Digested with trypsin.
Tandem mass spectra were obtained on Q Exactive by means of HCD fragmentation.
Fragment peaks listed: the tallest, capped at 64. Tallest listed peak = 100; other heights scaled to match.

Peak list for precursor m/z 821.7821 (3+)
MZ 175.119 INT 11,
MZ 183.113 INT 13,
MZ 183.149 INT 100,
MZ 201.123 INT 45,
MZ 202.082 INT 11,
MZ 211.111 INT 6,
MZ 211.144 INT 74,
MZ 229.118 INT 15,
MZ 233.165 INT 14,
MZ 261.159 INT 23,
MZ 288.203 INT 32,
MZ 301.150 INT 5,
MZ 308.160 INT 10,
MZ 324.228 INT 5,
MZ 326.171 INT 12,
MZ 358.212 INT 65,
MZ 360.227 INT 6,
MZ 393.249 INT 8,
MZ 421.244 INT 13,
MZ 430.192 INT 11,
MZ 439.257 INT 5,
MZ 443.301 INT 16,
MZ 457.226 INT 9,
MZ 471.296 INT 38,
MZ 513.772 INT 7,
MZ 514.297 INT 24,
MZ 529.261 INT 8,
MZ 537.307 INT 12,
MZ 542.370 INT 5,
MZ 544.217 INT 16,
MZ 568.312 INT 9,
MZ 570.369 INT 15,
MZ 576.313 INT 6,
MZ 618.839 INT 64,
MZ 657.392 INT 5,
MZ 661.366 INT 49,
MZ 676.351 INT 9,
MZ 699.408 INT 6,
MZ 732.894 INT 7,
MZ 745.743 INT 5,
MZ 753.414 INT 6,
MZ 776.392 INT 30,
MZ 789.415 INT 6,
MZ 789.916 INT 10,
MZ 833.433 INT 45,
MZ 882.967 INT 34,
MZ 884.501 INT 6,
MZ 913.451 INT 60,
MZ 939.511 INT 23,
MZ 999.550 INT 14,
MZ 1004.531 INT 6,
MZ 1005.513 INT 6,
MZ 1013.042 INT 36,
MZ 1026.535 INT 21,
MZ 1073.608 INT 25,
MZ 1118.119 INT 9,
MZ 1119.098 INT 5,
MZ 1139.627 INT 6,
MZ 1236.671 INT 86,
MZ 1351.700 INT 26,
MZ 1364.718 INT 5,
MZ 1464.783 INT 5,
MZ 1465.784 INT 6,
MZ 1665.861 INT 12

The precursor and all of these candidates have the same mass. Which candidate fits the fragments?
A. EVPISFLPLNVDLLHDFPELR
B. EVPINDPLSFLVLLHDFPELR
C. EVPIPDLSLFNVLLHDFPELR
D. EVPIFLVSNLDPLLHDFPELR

Answer: D, EVPIFLVSNLDPLLHDFPELR. The b and y ion matches total 15 for A, 15 for B, 15 for C and 28 for D.

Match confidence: very strong, 99%
Annotated peaks:
183.15 internal PI-CO
1236.67 y10
211.14 internal PI
358.21 internal PIF
618.84 y10(2+)
913.45 y7
661.37 y5
833.43 y14(2+)
201.12 a2
471.30 internal PIFL
1013.04 y17(2+)
882.97 y15(2+)
288.20 y2
776.39 y6
1351.70 y11
514.30 y4
939.51 y16(2+)
261.16 internal IF
1026.54 y8
229.12 b2
233.17 internal IF-CO
999.55 b9
421.24 b4-H2O
326.17 b3
1665.86 y14
175.12 y1
430.19 internal SNLD
202.08 internal SN
789.92 y13(2+)
308.16 b3-H2O
1118.12 y19(2+)
457.23 y7(2+)
676.35 y11(2+)
568.31 b5-H2O
513.77 y8(2+)
732.89 y12(2+)
699.41 b6
1004.53 y17-NH3(2+)
360.23 internal FLV
1465.78 y12 isotope
1139.63 y9
576.31 internal PLLHD
324.23 internal PLL
1464.78 y12
301.15 internal VSN
745.74 y19(3+)
657.39 internal PIFLVS
439.26 b4